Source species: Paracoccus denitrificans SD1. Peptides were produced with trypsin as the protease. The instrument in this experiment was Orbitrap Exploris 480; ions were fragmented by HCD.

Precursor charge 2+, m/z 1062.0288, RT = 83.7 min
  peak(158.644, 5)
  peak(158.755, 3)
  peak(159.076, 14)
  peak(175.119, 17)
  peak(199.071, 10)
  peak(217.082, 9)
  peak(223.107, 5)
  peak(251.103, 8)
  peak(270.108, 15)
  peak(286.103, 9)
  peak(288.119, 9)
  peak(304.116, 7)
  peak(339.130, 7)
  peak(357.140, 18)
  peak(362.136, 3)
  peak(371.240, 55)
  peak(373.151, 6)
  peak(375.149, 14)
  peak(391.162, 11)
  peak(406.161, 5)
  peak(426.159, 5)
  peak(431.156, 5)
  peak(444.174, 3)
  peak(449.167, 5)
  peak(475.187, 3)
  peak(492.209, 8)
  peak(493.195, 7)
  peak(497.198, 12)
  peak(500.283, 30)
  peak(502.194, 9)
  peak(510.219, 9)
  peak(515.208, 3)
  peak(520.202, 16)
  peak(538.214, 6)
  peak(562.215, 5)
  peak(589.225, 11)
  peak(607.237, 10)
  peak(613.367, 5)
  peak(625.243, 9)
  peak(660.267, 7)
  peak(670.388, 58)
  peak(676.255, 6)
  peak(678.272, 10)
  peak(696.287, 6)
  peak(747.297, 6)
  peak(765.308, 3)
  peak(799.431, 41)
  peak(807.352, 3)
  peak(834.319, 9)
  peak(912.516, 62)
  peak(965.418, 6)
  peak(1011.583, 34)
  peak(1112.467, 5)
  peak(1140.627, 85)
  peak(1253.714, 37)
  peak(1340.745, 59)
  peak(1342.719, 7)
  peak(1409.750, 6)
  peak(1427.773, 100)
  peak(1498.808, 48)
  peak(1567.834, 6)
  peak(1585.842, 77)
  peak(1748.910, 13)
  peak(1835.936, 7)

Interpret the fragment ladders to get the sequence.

Precursor m/z 1062.0288, charge 2+, neutral mass 2122.043 Da.

Start at 19.018 (water plus a proton) and follow the y series from the C-terminus:
y1 175.119: +156.101 = R
y3 371.240: +196.121 = a gap consistent with P + V
y4 500.283: +129.043 = E
y5 613.367: +113.084 = L/I
y6 670.388: +57.021 = G
y7 799.431: +129.043 = E
y8 912.516: +113.085 = L/I
y9 1011.583: +99.067 = V
y10 1140.627: +129.044 = E
y11 1253.714: +113.087 = L/I
y12 1340.745: +87.031 = S
y13 1427.773: +87.028 = S
y14 1498.808: +71.035 = A
y15 1585.842: +87.034 = S
y16 1748.910: +163.068 = Y
y17 1835.936: +87.026 = S
Difference between MH+ and the last y ion: 287.11 = a gap consistent with T + W

b ions in order from the N-terminus, measured from a proton (1.007):
b2 159.076: +158.069 = a gap consistent with A + S, or G + T
b3 288.119: +129.043 = E
b4 375.149: +87.030 = S
b5 538.214: +163.065 = Y
b6 625.243: +87.029 = S
b7 696.287: +71.044 = A
b ion 1112.467: +416.180 = an unread stretch

From these steps alone: <gap 158.069>ESYSASSLEVLEGLE<gap 196.121>R. Leu and Ile weigh the same, so both are written L.

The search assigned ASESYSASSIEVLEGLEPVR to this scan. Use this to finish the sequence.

AS weighs 158.069, for the gap of 158.069.
PV weighs 196.121, for the gap of 196.121.
The whole peptide comes to 2122.043 Da, against 2122.043 measured.

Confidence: 0.99
Labelled peaks: {"y1": 175.119, "y3": 371.240, "y4": 500.283, "y5": 613.367, "y6": 670.388, "y7": 799.431, "y8": 912.516, "y9": 1011.583, "y10": 1140.627, "y11": 1253.714, "y12": 1340.745, "y13": 1427.773, "y14": 1498.808, "y15": 1585.842, "y16": 1748.910, "y17": 1835.936, "b2": 159.076, "b3": 288.119, "b4": 375.149, "b5": 538.214, "b6": 625.243, "b7": 696.287, "b11": 1112.467, "y15-H2O": 1567.834, "b3-H2O": 270.108, "b4-H2O": 357.140, "b5-H2O": 520.202, "b6-H2O": 607.237, "b7-H2O": 678.272, "b8-H2O": 765.308, "b10-H2O": 965.418, "a5": 510.219, "int. SE-H2O": 199.071, "int. SE": 217.082, "int. SY-CO": 223.107, "int. SY": 251.103, "int. SES-H2O": 286.103, "int. SES": 304.116}